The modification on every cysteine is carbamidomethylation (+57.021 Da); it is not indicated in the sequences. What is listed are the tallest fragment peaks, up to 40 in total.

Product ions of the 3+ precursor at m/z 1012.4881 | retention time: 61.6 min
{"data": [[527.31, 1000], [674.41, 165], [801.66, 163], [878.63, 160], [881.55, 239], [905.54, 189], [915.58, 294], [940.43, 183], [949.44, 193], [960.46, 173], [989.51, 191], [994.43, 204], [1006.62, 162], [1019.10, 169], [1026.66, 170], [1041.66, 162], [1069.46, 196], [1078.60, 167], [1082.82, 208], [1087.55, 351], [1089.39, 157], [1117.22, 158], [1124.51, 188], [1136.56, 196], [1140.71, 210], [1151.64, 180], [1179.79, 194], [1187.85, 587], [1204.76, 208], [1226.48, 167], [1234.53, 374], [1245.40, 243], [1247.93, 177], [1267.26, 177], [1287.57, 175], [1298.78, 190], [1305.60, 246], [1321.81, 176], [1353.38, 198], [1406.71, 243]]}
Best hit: TTESENPIEDNKGTLTAFGDLKFPPNAE [90%]
Molecular formula: C132H203N33O49
Calculated mass: 3034.4407 Da
Mass error: +0.6 ppm
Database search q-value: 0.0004
Protein's organism: Pogona vitticeps
Residues whose order the peaks leave open: T1-N6, P7-I8, E9-D10, N11-L15, G19-D20, L21-K22, P24-E28
Annotation: 527.31 [y5]; 674.41 [y6]; 915.58 [y8]; 1087.55 [y10]; 1234.53 [y11]; 1305.60 [y12]; 1406.71 [y13]; 960.46 [y18(2+)]; 1082.82 [y20(2+)]; 1187.85 [y22(2+)]; 1069.46 [y10-H2O]; 1287.57 [y12-H2O]; 994.43 [b19-H2O(2+)]; 1006.62 [prec-H2O(3+)]

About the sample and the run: Source organism: Pogona vitticeps. Enzyme: trypsin. Spectrometer: Orbitrap Fusion Lumos. Fragment m/z values are accurate only to about 0.5.